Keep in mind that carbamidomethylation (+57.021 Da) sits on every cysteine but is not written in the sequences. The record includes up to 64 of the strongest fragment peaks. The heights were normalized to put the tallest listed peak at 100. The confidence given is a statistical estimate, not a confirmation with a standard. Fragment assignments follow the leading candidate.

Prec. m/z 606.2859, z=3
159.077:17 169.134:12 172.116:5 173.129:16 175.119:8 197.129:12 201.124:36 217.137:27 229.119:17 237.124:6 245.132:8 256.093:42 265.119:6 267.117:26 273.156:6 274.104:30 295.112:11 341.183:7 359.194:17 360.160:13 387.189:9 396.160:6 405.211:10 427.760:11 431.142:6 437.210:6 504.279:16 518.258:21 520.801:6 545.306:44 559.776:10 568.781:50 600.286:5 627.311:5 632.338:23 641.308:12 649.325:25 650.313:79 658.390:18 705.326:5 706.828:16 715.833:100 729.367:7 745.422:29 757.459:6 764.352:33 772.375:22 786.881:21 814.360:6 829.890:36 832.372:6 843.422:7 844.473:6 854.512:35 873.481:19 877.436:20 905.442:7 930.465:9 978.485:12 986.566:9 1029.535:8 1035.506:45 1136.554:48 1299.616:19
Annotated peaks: 649.325 is y4, 764.352 is y5, 877.436 is y6, 978.485 is y7, 1035.506 is y8, 518.258 is y8++, 1136.554 is y9, 568.781 is y9++, 1299.616 is y10, 650.313 is y10++, 715.833 is y11++, 772.375 is y12++, 829.890 is y13++, 159.077 is b2, 274.104 is b3, 387.189 is b4, 559.776 is y9-H2O++, 641.308 is y10-H2O++, 706.828 is y11-H2O++, 256.093 is b3-H2O, 359.194 is a4, 600.286 is parent-H2O+++, 201.124 is int DI-CO, 217.137 is int IM-CO, 229.119 is int DI, 237.124 is int YT-CO, 245.132 is int IM, 265.119 is int YT, 267.117 is int MY-CO, 295.112 is int MY, 360.160 is int DIM, 396.160 is int MYT
Candidate: GTDIMYTGTIDCWRK - confident
Formula: C78H121N21O25S2 | Matched intensity: 68% | Bonds covered: 10 of 14 | Precursor neutral mass: 1815.836 Da | Residues the ladder does not order: G1-T2, C12-K15

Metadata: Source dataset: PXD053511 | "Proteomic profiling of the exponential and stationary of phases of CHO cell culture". The material is from Cricetulus griseus. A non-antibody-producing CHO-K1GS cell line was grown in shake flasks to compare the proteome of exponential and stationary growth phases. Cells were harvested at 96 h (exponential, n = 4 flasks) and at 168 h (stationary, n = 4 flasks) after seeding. Experimental condition: strain: CHO-K1GS (non-antibody producing); material: cell pellet; medium: CD FortiCHO with 4 mM L-glutamine; treatment: cycloheximide before harvest; dose: 100 µg/ml for 5 min; time: 96 h (exponential phase). Protein digestion was performed with trypsin. For these measurements the instrument was Orbitrap Eclipse and fragmentation was done by HCD.